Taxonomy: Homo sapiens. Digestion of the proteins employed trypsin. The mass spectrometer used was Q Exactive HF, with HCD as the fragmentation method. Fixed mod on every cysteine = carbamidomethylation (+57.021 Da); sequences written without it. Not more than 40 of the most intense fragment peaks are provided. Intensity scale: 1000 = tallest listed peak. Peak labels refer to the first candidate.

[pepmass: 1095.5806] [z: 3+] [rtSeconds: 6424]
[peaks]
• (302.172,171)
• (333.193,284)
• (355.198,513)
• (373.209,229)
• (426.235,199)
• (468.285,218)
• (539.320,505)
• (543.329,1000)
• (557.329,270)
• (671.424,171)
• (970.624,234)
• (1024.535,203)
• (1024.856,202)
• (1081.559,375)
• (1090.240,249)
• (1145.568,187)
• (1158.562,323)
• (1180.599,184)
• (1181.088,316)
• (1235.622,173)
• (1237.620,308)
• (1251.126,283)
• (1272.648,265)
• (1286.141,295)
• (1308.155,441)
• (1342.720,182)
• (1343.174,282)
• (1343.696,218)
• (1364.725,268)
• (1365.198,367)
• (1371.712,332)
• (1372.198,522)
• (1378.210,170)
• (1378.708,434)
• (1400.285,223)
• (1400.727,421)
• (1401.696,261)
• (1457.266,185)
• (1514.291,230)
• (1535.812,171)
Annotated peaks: {"y2": 333.193, "y4": 543.329, "y5": 671.424, "y8": 970.624, "y21²⁺": 1180.599, "y23²⁺": 1272.648, "y24²⁺": 1308.155, "y25²⁺": 1364.725, "y29²⁺": 1535.812, "b3": 302.172, "b4": 373.209, "b6": 557.329, "b27²⁺": 1371.712, "b4-H2O": 355.198, "b5-H2O": 468.285, "b6-H2O": 539.320}
Candidate peptides:
1. TISALAIAALAEAATPYGIESFDSVLKPLWK with a potassium ion in place of a proton (+37.956 Da) (unlocalised) - 0.40
2. another sequence or form - 0.60